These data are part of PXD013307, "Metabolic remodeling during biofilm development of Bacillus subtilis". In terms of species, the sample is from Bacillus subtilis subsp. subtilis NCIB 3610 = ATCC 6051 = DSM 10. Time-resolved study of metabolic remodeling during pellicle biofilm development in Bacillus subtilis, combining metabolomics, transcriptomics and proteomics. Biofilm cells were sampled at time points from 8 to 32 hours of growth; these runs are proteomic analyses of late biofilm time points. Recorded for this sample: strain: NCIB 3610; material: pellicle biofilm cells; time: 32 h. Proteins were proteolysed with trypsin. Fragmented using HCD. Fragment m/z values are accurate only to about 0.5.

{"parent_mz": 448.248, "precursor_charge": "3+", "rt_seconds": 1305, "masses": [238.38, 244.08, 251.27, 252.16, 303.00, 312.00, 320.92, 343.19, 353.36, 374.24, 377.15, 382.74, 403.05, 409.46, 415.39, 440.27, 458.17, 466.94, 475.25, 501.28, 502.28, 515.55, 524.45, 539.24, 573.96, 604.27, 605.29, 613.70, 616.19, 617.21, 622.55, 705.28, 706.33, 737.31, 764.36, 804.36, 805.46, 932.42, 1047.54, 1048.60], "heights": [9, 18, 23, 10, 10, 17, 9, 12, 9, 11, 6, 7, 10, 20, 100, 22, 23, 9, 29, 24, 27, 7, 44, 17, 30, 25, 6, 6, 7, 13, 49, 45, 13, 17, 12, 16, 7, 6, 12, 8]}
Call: VPVDQVTETAKR, 0.99
Modifications: none | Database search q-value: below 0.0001 | From protein: Nitrogen regulatory PII-like protein (nrgB, Q07428) | Protein's organism: Bacillus subtilis | Residues the ladder does not order: A10-R12
Ions assigned: 238.38 (y4++) | 353.36 (y6++) | 374.24 (y3) | 382.74 (y10+++) | 403.05 (y7++) | 415.39 (y11+++) | 466.94 (y8++) | 475.25 (y4) | 524.45 (y9++) | 539.24 (b5) | 573.96 (y10++) | 604.27 (y5) | 605.29 (y5 iso1) | 622.55 (y11++) | 705.28 (y6) | 706.33 (y6 iso1) | 804.36 (y7) | 805.46 (y7 iso1) | 932.42 (y8) | 1047.54 (y9) | 1048.60 (y9 iso1)